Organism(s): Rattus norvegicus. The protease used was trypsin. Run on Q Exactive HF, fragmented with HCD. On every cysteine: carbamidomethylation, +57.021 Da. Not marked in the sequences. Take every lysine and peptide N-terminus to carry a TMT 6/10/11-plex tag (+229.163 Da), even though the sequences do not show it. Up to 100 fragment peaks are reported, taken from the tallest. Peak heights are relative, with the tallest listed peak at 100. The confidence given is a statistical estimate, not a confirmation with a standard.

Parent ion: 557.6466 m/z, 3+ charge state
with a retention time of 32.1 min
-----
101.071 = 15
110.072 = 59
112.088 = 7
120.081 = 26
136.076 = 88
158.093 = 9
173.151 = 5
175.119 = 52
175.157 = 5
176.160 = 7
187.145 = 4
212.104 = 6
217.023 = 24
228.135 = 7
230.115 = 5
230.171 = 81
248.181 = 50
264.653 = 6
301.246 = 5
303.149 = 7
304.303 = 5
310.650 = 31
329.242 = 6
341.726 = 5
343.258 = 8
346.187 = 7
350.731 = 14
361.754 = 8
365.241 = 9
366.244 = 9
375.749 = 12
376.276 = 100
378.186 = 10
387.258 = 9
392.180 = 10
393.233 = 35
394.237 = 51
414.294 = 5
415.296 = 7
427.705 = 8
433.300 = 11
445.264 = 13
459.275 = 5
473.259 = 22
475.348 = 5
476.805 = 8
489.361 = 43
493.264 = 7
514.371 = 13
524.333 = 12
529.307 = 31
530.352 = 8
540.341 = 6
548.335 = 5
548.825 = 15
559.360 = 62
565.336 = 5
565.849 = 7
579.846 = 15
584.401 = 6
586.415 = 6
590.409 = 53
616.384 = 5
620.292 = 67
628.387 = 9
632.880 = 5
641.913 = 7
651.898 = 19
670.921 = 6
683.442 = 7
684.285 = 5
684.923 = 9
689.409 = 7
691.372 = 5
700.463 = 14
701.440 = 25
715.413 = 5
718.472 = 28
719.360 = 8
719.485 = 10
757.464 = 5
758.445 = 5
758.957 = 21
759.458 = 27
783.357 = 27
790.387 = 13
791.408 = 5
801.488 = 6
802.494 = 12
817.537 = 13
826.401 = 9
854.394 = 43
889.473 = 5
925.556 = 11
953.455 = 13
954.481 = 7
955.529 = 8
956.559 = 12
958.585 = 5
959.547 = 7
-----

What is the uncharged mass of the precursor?
It is 1669.918 Da, since (m/z − 1.00728) × 3 gives that value.

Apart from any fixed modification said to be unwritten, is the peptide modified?
Yes. Modification list: oxidation on M3.

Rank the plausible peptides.
1. ENM[+15.9949]YAVQTLK (0.99)

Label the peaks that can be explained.
376.276 y1, 489.361 y2, 590.409 y3, 718.472 y4, 817.537 y5, 473.259 b2, 620.292 b3, 783.357 b4, 854.394 b5, 953.455 b6, 700.463 y4-H2O, 701.440 y4-NH3, 350.731 y4-H2O++, 719.360 b4-CH4SO, 445.264 a2, 826.401 a5, 101.071 immonium Q, 136.076 immonium Y, 230.171 tag ion

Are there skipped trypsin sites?
None were missed.

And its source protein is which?
Epsin-1 (Epn1, O88339), residues 98 to 107.